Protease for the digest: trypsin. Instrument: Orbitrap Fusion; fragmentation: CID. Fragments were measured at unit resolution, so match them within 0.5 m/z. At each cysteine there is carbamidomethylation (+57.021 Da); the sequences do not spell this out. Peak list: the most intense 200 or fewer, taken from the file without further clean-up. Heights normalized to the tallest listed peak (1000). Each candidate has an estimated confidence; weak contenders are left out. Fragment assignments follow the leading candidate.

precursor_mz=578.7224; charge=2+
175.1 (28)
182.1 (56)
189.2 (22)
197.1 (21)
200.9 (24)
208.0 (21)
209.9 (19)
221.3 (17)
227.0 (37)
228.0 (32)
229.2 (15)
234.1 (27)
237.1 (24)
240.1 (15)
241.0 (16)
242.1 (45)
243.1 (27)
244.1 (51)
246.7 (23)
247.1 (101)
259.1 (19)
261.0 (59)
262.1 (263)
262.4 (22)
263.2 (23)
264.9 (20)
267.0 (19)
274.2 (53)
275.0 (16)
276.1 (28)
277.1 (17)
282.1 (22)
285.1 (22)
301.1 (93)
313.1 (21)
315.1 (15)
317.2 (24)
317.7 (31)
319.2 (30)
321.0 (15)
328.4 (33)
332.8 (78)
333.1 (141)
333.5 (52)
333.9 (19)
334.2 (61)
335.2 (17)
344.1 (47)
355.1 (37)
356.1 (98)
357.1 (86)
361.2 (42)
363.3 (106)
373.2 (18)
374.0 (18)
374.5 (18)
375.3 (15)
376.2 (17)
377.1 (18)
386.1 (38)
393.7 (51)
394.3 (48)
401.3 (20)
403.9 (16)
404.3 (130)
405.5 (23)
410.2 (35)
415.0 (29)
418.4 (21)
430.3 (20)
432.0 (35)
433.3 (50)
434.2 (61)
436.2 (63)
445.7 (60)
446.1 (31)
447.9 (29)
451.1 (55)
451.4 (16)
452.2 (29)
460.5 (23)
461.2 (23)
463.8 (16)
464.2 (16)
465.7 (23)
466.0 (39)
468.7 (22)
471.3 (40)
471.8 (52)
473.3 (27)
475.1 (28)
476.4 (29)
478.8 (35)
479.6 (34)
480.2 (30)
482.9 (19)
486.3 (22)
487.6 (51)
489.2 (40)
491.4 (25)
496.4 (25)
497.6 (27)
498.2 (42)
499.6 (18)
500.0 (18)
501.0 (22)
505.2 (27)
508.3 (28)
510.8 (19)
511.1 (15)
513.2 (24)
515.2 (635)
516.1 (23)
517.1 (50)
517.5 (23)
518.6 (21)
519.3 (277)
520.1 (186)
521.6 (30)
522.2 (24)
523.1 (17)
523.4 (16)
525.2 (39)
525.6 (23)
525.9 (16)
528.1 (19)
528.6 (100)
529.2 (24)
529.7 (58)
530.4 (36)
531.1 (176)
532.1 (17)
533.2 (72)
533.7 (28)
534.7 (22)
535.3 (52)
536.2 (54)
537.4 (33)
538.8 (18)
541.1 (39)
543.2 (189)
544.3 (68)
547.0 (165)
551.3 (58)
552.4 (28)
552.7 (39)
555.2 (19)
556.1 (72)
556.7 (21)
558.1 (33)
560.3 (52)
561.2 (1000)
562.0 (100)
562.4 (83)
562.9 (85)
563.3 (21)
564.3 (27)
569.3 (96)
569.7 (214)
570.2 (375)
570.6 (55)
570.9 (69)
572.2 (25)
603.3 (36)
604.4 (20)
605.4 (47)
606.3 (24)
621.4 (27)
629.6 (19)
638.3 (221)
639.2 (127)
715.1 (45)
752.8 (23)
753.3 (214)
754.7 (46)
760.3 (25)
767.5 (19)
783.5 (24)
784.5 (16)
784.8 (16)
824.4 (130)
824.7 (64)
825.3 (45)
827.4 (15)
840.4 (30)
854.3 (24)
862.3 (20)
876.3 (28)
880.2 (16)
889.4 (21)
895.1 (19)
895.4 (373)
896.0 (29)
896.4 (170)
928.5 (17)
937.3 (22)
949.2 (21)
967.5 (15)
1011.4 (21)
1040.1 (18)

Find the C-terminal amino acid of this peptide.
Lysine (K)

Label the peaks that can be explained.
638.3 is y5+, 753.3 is y6+, 824.4 is y7+, 895.4 is y8+, 528.6 is y9++, 262.1 is b2+, 333.1 is b3+, 404.3 is b4+, 519.3 is b5+, 244.1 is b2-H2O+, 570.2 is precursor-H2O++, 405.5 is b4+ M+1

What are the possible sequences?
TCAADPM(ox)CSK
ID confidence: 99%